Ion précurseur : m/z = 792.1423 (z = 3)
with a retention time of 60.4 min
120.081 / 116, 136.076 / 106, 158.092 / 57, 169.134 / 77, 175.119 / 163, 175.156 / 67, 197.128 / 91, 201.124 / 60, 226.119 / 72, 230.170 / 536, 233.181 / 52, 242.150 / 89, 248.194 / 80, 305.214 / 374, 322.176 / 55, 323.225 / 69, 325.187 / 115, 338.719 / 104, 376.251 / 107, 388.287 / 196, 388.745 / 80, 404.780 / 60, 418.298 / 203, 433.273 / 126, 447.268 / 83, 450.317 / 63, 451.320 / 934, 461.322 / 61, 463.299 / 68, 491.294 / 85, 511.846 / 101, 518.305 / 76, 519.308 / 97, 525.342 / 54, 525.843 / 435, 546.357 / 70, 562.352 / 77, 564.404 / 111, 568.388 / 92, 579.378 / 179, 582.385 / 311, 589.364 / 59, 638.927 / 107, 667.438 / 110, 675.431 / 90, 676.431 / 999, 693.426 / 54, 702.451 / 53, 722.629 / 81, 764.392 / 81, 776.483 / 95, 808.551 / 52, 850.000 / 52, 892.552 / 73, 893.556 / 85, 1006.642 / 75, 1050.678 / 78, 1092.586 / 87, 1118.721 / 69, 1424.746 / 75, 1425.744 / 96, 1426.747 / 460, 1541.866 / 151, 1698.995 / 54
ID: [+304.2071]-AK[+304.2071]IELLGSYDPQK[+304.2071] [near certain]
Matched intensity: 48%
Bonds covered: 10 of 12
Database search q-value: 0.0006
Neutral mass: 2373.405 Da
Order not shown by the fragments: S8-D10
Fragment ions: immonium Y = 136.076 | internal-PQ = 226.119 | cleaved tag = 305.214 | y3++ = 338.719 | b1 = 376.251 | b2++ = 404.780 | y1 = 451.320 | b3++ = 461.322 | b4++ = 525.843 | y2-NH3 = 562.352 | y2 = 579.378 | b5++ = 582.385 | b6++ = 638.927 | b7++ = 667.438 | internal-K[+304.2071]IE = 675.431 | y3 = 676.431 | b2 = 808.551 | b10++ = 850.000 | b4 = 1050.678 | b10 = 1698.995

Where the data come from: Sample source (organism): Rattus norvegicus. The sample: material: whole brain. Digested with trypsin. Instrument: Orbitrap Fusion, HCD.